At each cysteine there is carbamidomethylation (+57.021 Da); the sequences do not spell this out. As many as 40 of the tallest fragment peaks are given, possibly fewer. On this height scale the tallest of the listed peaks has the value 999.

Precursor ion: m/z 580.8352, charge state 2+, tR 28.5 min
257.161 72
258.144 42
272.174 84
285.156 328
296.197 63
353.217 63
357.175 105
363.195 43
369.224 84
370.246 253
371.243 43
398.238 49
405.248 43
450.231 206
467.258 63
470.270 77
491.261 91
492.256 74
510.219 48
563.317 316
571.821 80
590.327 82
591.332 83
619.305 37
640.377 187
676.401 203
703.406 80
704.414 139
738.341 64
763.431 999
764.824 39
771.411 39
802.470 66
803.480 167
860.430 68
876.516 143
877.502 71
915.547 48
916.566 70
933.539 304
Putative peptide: GGLGISILSTSR (99%)
Mods: none | Chemical formula: C49H89N15O17 | Monoisotopic mass: 1159.6561 Da | Matched intensity: 58% | Taxon: Myxococcus xanthus | Precursor neutral mass: 1159.656 Da | Specificity: one end was not made by the enzyme | Residues the ladder does not order: G1-L3, S9-R12
Annotation: 763.431 y7; 285.156 b4; 563.317 y5; 933.539 y9; 370.246 a5; 450.231 y4; 676.401 y6; 876.516 y8; 257.161 a4; 467.258 b6-H2O; 398.238 b5; 258.144 internal-GIS

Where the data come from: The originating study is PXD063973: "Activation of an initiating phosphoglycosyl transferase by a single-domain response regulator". Sample: Myxococcus xanthus DK 1622. The sample: strain: DK1622 background; material: cells. The proteins were cleaved with trypsin. The instrument in this experiment was Orbitrap Exploris 480; ions were fragmented by HCD.